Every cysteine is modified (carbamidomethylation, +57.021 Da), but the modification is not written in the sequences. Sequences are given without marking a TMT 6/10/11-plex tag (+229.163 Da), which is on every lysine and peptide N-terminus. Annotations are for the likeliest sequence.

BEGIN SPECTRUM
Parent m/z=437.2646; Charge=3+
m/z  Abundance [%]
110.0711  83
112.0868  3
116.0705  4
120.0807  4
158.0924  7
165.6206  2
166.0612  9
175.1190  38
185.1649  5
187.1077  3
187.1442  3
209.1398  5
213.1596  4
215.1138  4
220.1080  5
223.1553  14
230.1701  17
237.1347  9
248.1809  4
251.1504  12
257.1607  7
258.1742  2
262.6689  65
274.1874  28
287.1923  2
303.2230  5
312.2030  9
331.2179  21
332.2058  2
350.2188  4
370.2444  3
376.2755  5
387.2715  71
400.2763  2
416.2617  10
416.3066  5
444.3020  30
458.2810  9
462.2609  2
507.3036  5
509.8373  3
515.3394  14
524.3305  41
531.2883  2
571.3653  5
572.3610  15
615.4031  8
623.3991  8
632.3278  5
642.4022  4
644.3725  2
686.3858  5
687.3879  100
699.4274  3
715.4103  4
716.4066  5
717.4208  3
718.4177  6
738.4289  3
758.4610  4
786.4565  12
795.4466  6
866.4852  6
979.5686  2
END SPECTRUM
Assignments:
y1: 175.1190
y2: 274.1874
y3: 387.2715
y4: 524.3305
y4^2+: 262.6689
y5: 623.3991
y5^2+: 312.2030
y6: 738.4289
y7: 795.4466
y8: 866.4852
y9: 979.5686
b1: 331.2179
b2: 444.3020
b3: 515.3394
b4: 572.3610
b5: 687.3879
b6: 786.4565
b7^2+: 462.2609
y1-NH3: 158.0924
y2-NH3: 257.1607
y3-NH3: 370.2444
y4-NH3: 507.3036
a1: 303.2230
a2: 416.3066
a6: 758.4610
internal IV-CO: 185.1649
internal VH-CO: 209.1398
internal IV: 213.1596
internal HI-CO: 223.1553
internal VH: 237.1347
internal HI: 251.1504
internal VHI: 350.2188
immonium H: 110.0711
immonium R-NH3: 112.0868
intact tag: 230.1701
Ranked matches:
- TLAGDVHIVR (secure)
Modified residues: only the fixed ones; Formula: C55[13C]4H101N16[15N]O16; Share of listed intensity explained: 84%; Species: Rattus norvegicus; Stretches of unproven order: none

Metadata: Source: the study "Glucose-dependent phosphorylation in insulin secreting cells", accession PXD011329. The material is from Rattus norvegicus. Recorded for this sample: strain: INS-1E; material: cell lysate; medium: Krebs-Ringer bicarbonate HEPES buffer; multiplexed conditions: high glucose 16.7 mM and low glucose 2.5 mM at 5, 30 and 60 min. The digestion used trypsin. Instrument = LTQ Orbitrap Elite.